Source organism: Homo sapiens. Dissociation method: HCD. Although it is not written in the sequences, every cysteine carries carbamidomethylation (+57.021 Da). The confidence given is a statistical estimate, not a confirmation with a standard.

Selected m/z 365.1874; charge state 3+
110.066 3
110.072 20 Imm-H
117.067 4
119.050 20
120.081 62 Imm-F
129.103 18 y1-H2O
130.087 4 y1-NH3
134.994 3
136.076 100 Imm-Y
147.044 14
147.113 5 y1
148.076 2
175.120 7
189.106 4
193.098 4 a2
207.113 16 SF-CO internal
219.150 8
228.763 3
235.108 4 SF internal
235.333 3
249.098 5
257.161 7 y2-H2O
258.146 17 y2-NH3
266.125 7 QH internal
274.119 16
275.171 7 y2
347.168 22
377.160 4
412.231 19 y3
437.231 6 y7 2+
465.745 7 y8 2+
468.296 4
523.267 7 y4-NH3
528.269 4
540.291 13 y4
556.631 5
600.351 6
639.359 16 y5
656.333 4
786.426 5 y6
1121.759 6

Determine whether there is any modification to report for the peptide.
No, none to report.

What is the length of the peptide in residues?
9 amino acid residues.

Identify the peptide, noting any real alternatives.
YGSFVQHQK (99%)

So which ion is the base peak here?
The peak at m/z 136.076 is Imm-Y: the immonium ion of tyrosine.

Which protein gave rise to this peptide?
Zinc finger protein 621 (ZNF621, Q6ZSS3), residues 331 to 339.

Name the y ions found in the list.
y1, y2, y3, y4, y5, y6, y7 and y8.

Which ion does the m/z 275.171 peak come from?
m/z 275.171 is due to y2, that is, the last 2 residues (QK), charge 1+.